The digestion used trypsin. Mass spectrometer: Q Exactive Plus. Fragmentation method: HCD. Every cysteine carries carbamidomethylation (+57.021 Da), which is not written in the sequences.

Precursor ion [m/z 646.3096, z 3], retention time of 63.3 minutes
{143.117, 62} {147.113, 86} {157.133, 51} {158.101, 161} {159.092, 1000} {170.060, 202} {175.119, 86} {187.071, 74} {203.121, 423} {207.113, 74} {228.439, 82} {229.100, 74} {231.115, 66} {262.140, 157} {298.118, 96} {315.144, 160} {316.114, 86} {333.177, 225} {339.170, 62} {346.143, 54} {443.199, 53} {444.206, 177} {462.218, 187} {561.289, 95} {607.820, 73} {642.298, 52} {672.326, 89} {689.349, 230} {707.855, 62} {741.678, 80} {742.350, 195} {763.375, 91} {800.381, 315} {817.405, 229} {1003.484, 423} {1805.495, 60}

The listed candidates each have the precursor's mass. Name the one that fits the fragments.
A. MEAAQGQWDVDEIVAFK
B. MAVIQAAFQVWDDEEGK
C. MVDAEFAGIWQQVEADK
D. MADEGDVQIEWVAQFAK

C
b and y ions matched in the spectrum: 1 for A, 3 for B, 10 for C and 1 for D.

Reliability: high
Labelled peaks:
147.11,y1
262.14,y2
333.18,y3
462.22,y4
561.29,y5
689.35,y6
817.41,y7
1003.48,y8
231.12,b2
346.14,b3
444.21,y4-H2O
672.33,y6-NH3
800.38,y7-NH3
203.12,a2
187.07,int DA
315.14,int WQ
316.11,int DAE
159.09,immonium W